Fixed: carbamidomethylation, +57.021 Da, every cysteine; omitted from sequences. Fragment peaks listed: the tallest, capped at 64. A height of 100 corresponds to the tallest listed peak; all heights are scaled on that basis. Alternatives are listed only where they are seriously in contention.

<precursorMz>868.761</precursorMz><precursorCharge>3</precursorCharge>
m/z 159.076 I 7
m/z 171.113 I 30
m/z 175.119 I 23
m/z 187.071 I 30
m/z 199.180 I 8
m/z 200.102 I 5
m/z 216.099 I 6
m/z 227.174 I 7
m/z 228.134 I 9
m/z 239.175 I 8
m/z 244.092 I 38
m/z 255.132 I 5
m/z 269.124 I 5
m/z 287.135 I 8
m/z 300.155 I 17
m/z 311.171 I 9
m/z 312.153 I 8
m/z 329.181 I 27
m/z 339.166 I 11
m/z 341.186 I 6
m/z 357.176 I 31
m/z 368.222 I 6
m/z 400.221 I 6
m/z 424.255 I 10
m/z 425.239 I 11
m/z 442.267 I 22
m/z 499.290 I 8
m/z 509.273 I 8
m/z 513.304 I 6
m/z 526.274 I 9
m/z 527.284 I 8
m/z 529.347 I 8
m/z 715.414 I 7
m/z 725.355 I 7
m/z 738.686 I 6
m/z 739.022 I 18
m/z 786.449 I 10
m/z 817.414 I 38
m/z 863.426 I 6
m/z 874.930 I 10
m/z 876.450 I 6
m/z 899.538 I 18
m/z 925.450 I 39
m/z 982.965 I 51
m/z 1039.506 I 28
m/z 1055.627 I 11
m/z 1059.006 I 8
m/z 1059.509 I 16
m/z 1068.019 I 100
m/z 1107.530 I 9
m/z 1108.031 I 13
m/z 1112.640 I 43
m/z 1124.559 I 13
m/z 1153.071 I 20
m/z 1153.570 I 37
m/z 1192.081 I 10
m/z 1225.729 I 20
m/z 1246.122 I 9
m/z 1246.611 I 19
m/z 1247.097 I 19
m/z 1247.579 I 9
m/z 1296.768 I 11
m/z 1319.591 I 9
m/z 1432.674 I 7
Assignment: IGEGLGLDTDAILAEMESEEVTRR (probable)
PTMs: none; Matched intensity: 63%; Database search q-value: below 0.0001; Taxon: Ruegeria pomeroyi; Order not fixed by the main ion series: I1-G2, A11-I12, L13-E17, S18-R23
What each peak is: y19++ 1068.019, y17++ 982.965, y16++ 925.450, y14++ 817.414, int GEG 244.092, y21++ M+1 1153.570, b4 357.176, b2 171.113, int GE 187.071, y18++ 1039.506, a4 329.181, y1 175.119, y21++ 1153.071, b3 300.155, y19-NH3++ 1059.509, y20++ 1124.559, b4-H2O 339.166, y15++ 874.930, y10-H2O 1247.579, y11-NH3 1319.591, int GLG 228.134, a6 499.290, y19-H2O++ 1059.006, b6 527.284, b6-H2O 509.273, y12++ 725.355, y12-NH3 1432.674, int GE-CO 159.076, y7 876.450
Likely also present: LLSQALGGVLAADAVALR [z=2] - b2 227.174, b4 442.267, b5 513.304, y5 529.347, y7 715.414, y8 786.449, y11 1055.627, y12 1112.640, y13 1225.729, y14 1296.768

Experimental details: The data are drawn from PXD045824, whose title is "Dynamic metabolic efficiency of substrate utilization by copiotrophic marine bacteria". The study covers Alteromonas macleodii and Ruegeria pomeroyi DSS-3. Sample conditions: strain: DSS-3; material: cells; medium: glucose + acetate. Digestion of the proteins employed trypsin. The instrument used was Orbitrap Fusion.